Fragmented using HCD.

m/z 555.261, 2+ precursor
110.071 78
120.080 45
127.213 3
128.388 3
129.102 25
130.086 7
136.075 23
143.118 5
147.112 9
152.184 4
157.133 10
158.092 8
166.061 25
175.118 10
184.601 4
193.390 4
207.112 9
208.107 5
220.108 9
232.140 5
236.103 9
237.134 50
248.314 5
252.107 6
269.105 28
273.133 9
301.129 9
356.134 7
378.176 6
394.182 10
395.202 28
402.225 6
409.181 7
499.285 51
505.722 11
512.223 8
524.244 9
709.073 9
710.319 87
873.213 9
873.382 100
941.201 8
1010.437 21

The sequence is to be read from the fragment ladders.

The precursor is at m/z 555.261, its charge is 2+, and its neutral mass is 1108.507 Da.

y ladder, starting at 19.018 for water plus a proton, read from the C-terminus:
y1 175.118: +156.100 = R
y2 232.140: +57.022 = G
y3 395.202: +163.062 = Y
y4 524.244: +129.042 = E
y5 710.319: +186.075 = W
y6 873.382: +163.063 = Y
y7 1010.437: +137.055 = H
End of the y ladder to MH+: 99.08 = V

So the match is VHYWEYGR, and its mass works out to 1108.509 Da.

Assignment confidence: confident
Peak assignments:
y6 873.38
y5 710.32
imm(H) 110.07
b2 237.13
y3 395.20
imm(Y) 136.08
y7 1010.44
y7++ 505.72
y1 175.12
internal HY-CO 273.13
y4 524.24
internal HY 301.13
y1-NH3 158.09
y3-NH3 378.18
y2 232.14